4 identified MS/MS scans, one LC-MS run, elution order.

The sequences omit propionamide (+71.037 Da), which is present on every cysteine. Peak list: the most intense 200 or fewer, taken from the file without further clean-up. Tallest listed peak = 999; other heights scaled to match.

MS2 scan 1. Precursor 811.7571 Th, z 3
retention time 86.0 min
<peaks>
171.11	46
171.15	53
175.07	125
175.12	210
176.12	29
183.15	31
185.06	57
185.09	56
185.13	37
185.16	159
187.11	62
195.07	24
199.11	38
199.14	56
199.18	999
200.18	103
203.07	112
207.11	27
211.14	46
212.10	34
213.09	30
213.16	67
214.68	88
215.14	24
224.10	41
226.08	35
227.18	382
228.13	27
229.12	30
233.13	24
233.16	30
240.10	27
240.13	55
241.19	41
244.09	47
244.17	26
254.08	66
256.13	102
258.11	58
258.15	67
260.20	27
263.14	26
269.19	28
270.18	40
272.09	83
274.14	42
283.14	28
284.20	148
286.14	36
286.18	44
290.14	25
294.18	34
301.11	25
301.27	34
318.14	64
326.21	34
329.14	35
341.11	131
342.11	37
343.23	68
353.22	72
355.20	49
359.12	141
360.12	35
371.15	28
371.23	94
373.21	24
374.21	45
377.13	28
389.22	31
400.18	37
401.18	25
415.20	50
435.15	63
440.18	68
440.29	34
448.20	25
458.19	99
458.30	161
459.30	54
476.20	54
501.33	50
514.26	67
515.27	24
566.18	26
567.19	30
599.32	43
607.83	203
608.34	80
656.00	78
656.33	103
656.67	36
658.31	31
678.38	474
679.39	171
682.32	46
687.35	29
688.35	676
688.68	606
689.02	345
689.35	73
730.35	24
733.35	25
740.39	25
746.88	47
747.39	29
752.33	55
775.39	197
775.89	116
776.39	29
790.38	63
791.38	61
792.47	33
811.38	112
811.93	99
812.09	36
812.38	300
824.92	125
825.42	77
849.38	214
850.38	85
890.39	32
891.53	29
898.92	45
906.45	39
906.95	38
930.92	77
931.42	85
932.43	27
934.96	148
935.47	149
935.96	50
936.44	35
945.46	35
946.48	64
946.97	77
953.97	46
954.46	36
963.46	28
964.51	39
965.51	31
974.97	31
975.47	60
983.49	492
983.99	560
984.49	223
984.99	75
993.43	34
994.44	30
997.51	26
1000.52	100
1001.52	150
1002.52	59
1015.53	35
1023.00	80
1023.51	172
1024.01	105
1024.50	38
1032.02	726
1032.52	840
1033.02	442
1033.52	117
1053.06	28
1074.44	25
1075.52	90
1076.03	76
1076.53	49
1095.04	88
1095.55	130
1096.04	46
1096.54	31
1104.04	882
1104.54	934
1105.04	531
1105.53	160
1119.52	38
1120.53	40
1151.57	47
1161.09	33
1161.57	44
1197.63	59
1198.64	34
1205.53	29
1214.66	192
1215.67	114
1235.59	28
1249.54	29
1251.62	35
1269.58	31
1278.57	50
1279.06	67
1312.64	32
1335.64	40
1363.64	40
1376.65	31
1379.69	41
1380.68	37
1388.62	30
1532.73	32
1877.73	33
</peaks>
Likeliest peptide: LIGSPPGYVGYDQGGQLTEAVRR
Est. probability: 0.99
Precursor neutral mass: 2432.249 Da
Interpreted peaks:
* 199.18 = a2
* 1104.54 = y21(2+)+i
* 1104.04 = y21(2+)
* 1032.52 = y19(2+)+i
* 1032.02 = y19(2+)
* 983.99 = y18(2+)+i
* 1105.04 = y21(2+)+2i
* 983.49 = y18(2+)
* 1033.02 = y19(2+)+2i
* 227.18 = b2
* 984.49 = y18(2+)+2i
* 175.12 = y1
* 607.83 = y11(2+)
* 775.39 = y14(2+)
* 1214.66 = y11
* 1023.51 = y19-NH3(2+)
* 1105.53 = y21(2+)+3i
* 935.47 = y17(2+)+i
* 934.96 = y17(2+)
* 284.20 = b3
* 824.92 = y15(2+)
* 1033.52 = y19(2+)+3i
* 775.89 = y14(2+)+i
* 1215.67 = y11+i
* 1024.01 = y19-NH3(2+)+i
* 200.18 = a2+i
* 371.23 = b4
* 1075.52 = y20(2+)
* 1095.04 = y21-H2O(2+)
* 1023.00 = y19-H2O(2+)
* 608.34 = y11(2+)+i
* 825.42 = y15(2+)+i
* 1076.03 = y20(2+)+i
* 984.99 = y18(2+)+3i
* 353.22 = b4-H2O
* 343.23 = a4
* 514.26 = int(PPGYV)
* 258.15 = int(IGS)
* 318.14 = int(PGY)
* 975.47 = y18-NH3(2+)+i
* 1197.63 = y11-NH3
* 185.09 = int(SP)
* 240.13 = int(IGS-H2O)
* 501.33 = y4
* 415.20 = int(PPGY)
* 355.20 = int(IGSP)
* 1076.53 = y20(2+)+2i
* 1151.57 = y22-H2O(2+)
* 746.88 = y13(2+)
* 244.09 = int(DQ)
* 171.11 = int(IG)
* 599.32 = y11-NH3(2+)
* 906.45 = y16(2+)
* 906.95 = y16(2+)+i
* 1198.64 = y11-NH3+i
* 1312.64 = y12-NH3
* 1532.73 = y14-NH3
* 974.97 = y18-NH3(2+)
* 776.39 = y14(2+)+2i
* 176.12 = y1+i
* 263.14 = int(YV)
* 301.11 = int(DQG)
* 215.14 = int(LT)

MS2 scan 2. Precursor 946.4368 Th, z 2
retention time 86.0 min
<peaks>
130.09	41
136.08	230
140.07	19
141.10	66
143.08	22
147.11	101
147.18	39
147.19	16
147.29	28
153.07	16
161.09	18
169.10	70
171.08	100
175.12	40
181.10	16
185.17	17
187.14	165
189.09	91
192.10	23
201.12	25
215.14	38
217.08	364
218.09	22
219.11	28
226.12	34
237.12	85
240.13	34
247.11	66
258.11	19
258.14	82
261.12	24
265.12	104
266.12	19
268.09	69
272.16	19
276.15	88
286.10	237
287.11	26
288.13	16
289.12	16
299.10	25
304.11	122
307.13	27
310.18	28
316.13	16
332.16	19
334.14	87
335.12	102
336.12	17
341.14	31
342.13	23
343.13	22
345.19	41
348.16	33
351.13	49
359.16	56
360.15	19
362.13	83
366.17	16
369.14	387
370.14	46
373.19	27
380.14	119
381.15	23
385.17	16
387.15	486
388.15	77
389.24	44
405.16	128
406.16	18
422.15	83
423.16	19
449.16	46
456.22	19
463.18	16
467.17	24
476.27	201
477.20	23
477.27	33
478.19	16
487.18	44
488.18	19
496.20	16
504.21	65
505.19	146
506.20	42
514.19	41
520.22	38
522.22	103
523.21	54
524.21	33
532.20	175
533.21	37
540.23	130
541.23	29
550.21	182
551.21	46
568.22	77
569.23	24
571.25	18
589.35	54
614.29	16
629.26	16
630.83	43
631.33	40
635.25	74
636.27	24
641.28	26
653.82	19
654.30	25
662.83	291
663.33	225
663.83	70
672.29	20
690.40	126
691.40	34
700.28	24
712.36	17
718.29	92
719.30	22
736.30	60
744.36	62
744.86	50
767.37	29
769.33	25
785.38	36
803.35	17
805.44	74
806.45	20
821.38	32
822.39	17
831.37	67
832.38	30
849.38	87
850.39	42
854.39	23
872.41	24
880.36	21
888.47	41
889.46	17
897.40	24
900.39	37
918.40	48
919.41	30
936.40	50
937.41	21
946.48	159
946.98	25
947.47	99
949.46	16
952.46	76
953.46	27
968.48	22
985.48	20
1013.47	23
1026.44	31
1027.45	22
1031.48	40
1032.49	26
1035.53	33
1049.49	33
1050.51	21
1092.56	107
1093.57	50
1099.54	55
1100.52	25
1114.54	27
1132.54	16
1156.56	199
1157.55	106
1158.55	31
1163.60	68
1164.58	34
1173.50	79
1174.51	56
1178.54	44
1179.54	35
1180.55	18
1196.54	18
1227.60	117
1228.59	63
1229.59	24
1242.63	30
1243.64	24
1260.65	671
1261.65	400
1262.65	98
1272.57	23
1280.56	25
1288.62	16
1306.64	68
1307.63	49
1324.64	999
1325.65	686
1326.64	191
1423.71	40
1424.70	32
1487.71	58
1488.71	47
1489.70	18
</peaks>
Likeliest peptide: TDSTYPAGFM(+15.99)DTISIEK
Est. probability: 0.99
Precursor neutral mass: 1890.859 Da
Interpreted peaks:
* 1324.64 = y12
* 1325.65 = y12+i
* 1260.65 = y12-CH4SO
* 387.15 = b4-H2O
* 1261.65 = y12-CH4SO+i
* 217.08 = b2
* 662.83 = y12(2+)
* 286.10 = b3-H2O
* 136.08 = imm(Y)
* 663.33 = y12(2+)+i
* 476.27 = y4
* 1156.56 = y10
* 1326.64 = y12+2i
* 550.21 = b5-H2O
* 187.14 = int(TI-CO)
* 540.23 = a5
* 405.16 = b4
* 690.40 = y6
* 304.11 = b3
* 1227.60 = y11
* 1092.56 = y10-CH4SO
* 1157.55 = y10+i
* 265.12 = int(TY)
* 147.11 = y1
* 1262.65 = y12-CH4SO+2i
* 189.09 = a2
* 276.15 = y2
* 237.12 = int(TY-CO)
* 258.14 = y2-H2O
* 568.22 = b5
* 388.15 = b4-H2O+i
* 952.46 = y8
* 805.44 = y7
* 635.25 = int(PAGFM(+15.99)D)
* 663.83 = y12(2+)+2i
* 169.10 = int(PA)
* 1163.60 = y11-CH4SO
* 1306.64 = y12-H2O
* 247.11 = int(TY-H2O)
* 141.10 = int(PA-CO)
* 1228.59 = y11+i
* 744.36 = y13(2+)
* 1487.71 = y13
* 1099.54 = y9
* 589.35 = y5
* 744.86 = y13(2+)+i
* 1093.57 = y10-CH4SO+i
* 1488.71 = y13+i
* 551.21 = b5-H2O+i
* 389.24 = y3
* 630.83 = y12-CH4SO(2+)
* 130.09 = y1-NH3
* 631.33 = y12-CH4SO(2+)+i
* 1423.71 = y13-CH4SO
* 520.22 = int(PAGFM(+15.99))
* 215.14 = int(TI)
* 226.12 = int(PAG)
* 691.40 = y6+i
* 477.27 = y4+i
* 1158.55 = y10+2i
* 541.23 = a5+i
* 953.46 = y8+i
* 373.19 = int(PAGF)
* 287.11 = b3-H2O+i
* 201.12 = int(IS)
* 1229.59 = y11+2i
* 467.17 = int(DSTY)
* 261.12 = int(YP)
* 569.23 = b5+i
* 477.20 = int(M(+15.99)DTI)
* 218.09 = b2+i
* 806.45 = y7+i
* 332.16 = int(YPA)
* 266.12 = int(TY)+i
* 653.82 = y12-H2O(2+)
* 406.16 = b4+i
* 1489.70 = y13+2i
* 712.36 = y13-CH4SO(2+)

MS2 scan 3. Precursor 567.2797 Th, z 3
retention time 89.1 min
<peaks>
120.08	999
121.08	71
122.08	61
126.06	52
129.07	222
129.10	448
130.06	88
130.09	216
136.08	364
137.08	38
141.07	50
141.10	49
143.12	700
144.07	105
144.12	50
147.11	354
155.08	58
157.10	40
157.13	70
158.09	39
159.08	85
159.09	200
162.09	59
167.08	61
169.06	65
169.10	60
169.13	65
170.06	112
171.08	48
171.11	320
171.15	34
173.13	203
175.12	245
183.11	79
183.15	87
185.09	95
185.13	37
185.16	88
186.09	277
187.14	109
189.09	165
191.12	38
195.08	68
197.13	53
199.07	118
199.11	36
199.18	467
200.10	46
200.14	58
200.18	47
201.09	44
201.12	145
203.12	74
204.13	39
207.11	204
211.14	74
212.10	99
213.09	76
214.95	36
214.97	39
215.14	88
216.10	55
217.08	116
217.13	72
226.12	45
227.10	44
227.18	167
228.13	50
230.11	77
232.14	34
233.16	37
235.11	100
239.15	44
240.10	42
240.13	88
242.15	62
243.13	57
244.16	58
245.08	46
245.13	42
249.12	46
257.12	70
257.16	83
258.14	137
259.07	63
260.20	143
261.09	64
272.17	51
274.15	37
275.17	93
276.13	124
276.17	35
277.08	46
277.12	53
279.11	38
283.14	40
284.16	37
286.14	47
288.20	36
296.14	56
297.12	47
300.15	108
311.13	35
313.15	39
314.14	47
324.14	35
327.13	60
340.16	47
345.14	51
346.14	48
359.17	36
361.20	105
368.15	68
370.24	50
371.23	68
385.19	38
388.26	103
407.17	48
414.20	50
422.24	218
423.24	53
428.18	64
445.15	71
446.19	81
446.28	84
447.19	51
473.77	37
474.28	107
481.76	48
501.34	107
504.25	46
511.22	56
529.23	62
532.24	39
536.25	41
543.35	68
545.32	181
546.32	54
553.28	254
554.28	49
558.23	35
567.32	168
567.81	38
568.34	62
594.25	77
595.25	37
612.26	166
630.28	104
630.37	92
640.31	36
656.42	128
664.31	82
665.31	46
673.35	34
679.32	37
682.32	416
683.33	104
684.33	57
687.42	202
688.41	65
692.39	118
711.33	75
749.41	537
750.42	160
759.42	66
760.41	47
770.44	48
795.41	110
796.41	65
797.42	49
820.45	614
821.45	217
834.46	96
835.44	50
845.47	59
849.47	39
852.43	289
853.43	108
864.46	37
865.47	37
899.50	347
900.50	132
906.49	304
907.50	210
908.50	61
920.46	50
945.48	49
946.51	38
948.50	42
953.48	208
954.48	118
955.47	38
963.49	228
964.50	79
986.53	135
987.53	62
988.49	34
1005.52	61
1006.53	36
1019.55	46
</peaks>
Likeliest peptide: DTQTTTVTGIEMFQK
Est. probability: 0.99
Precursor neutral mass: 1698.817 Da
Interpreted peaks:
* 120.08 = imm(F)
* 129.10 = y1-H2O
* 682.32 = y5
* 147.11 = y1
* 852.43 = y7
* 553.28 = y4
* 422.24 = y3
* 130.09 = y1-NH3
* 953.48 = y8
* 189.09 = a2
* 258.14 = y2-NH3
* 199.07 = b2-H2O
* 954.48 = y8+i
* 217.08 = b2
* 795.41 = y6
* 853.43 = y7+i
* 683.33 = y5+i
* 630.28 = b6-H2O
* 275.17 = y2
* 257.16 = y2-H2O
* 664.31 = y5-H2O
* 446.19 = b4
* 121.08 = imm(F)+i
* 371.23 = int(VTGI)
* 796.41 = y6+i
* 428.18 = b4-H2O
* 529.23 = b5-H2O
* 327.13 = b3-H2O
* 684.33 = y5+2i
* 423.24 = y3+i
* 447.19 = b4+i
* 345.14 = b3
* 554.28 = y4+i
* 797.42 = y6+2i
* 407.17 = int(MFQ)
* 665.31 = y5-H2O+i
* 536.25 = y4-NH3
Probable second peptide in the scan: AVEM(+15.99)WLQIK, charge 2, m/z 567.31; its peaks: b2 171.11, y2 260.20, b3 300.15, y3 388.26, y4 501.34, y5 687.42, y6 834.46, y7 963.49

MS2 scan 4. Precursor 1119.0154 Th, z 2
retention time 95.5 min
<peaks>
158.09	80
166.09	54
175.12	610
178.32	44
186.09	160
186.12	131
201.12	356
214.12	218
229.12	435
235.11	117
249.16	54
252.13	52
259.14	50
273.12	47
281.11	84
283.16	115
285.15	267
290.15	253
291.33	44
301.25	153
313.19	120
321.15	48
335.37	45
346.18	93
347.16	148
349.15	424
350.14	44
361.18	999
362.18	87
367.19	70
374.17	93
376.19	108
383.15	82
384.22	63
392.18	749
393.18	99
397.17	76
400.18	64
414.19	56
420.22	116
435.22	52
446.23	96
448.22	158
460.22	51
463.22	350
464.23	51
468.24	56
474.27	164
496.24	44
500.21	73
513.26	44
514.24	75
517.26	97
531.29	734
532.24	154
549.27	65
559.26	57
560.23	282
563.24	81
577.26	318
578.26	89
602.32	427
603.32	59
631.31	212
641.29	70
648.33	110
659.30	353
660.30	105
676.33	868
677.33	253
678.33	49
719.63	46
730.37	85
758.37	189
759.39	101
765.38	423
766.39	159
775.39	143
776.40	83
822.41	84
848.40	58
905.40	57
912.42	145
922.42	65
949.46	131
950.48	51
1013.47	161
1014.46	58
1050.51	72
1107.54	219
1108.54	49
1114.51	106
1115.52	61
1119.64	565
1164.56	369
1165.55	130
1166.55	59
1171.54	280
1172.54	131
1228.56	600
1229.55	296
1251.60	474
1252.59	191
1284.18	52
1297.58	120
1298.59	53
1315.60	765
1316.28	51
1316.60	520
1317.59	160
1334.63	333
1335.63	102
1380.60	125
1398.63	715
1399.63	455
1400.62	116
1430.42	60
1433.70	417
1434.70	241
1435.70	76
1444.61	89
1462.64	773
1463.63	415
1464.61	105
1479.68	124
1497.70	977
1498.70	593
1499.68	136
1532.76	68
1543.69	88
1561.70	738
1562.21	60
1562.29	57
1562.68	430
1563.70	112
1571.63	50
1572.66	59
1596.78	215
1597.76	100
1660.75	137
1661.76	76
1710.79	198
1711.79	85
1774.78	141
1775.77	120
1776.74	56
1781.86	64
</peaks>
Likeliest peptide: DLYANVVM(+15.99)SGGTTM(+15.99)YAGIADR
Est. probability: 0.99
Precursor neutral mass: 2236.016 Da
Interpreted peaks:
* 361.18 = y3
* 1497.70 = y15-CH4SO
* 676.33 = b6
* 1462.64 = y14
* 1315.60 = y13
* 392.18 = b3
* 1561.70 = y15
* 531.29 = y5
* 1398.63 = y14-CH4SO
* 175.12 = y1
* 1228.56 = y12
* 1498.70 = y15-CH4SO+i
* 1316.60 = y13+i
* 1251.60 = y13-CH4SO
* 1399.63 = y14-CH4SO+i
* 229.12 = b2
* 602.32 = y6
* 349.15 = int(YAN)
* 765.38 = y7
* 1463.63 = y14+i
* 1164.56 = y12-CH4SO
* 201.12 = a2
* 659.30 = b6-NH3
* 463.22 = b4
* 577.26 = b5
* 560.23 = b5-NH3
* 1171.54 = y11
* 285.15 = int(ANV)
* 290.15 = y2
* 677.33 = b6+i
* 1107.54 = y11-CH4SO
* 214.12 = int(NV)
* 758.37 = b7-NH3
* 474.27 = y4
* 1013.47 = y9
* 1317.59 = y13+2i
* 186.09 = int(AN)
* 766.39 = y7+i
* 448.22 = int(YANV)
* 912.42 = y8
* 775.39 = b7
* 1660.75 = y16
* 186.12 = int(NV-CO)
* 1172.54 = y11+i
* 313.19 = int(NVV)
* 1297.58 = y13-H2O
* 235.11 = int(YA)
* 1400.62 = y14-CH4SO+2i
* 648.33 = a6
* 1114.51 = y10
* 660.30 = b6-NH3+i
* 393.18 = b3+i
* 374.17 = b3-H2O
* 346.18 = int(VVM(+15.99))
* 578.26 = b5+i
* 1444.61 = y14-H2O
* 1543.69 = y15-H2O
* 362.18 = y3+i
* 776.40 = b7+i
* 158.09 = y1-NH3
* 1661.76 = y16+i
* 922.42 = b8
* 549.27 = a5
* 384.22 = int(ANVV)
* 1115.52 = y10+i
* 603.32 = y6+i
* 905.40 = b8-NH3
* 1298.59 = y13-H2O+i
* 435.22 = a4
* 460.22 = int(NVVM(+15.99))
* 1108.54 = y11-CH4SO+i
* 273.12 = y2-NH3

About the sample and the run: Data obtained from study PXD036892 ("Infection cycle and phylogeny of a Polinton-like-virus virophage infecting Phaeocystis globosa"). The study isolates and characterises a virophage (PgVV-14T) that co-infects the alga Phaeocystis globosa together with the giant virus PgV-14T. Proteomics was done on purified viral particles, a virophage-only lysate, and infected versus control cells at early, middle and late infection (4, 6 and 8 h). Experimental condition: method: Q Exactive HF. The digestion used trypsin. Tandem mass spectra were obtained by HCD.